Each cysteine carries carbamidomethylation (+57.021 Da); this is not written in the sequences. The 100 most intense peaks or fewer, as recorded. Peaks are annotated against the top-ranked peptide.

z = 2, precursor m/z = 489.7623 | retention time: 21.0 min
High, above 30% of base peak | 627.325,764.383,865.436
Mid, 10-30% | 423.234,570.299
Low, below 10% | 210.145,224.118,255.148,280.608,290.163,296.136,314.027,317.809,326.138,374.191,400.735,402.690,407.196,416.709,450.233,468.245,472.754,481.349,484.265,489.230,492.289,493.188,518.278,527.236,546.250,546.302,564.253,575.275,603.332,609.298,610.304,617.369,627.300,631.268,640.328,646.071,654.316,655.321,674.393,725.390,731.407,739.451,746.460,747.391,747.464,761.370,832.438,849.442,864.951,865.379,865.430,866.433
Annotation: internal-THG (296.136) | y3 (423.234) | y4 (570.299) | y5 (627.325) | y6 (764.383) | y7 (865.430)
Likeliest peptide: ITHGFFTR - confident, 99%
Elemental formula: C46H67N13O11; Error: +1.8 ppm; Backbone bonds with an ion: 5 of 7; Organism: Brucella abortus

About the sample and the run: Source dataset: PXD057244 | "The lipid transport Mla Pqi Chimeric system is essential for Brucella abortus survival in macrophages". In terms of species, the sample is from Brucella abortus. Experimental condition: material: cell lysate; extract: Strep-tag affinity pull-down of MpcA (MagStrep XT beads). Enzymatic digestion was performed using trypsin. Instrument = timsTOF Pro.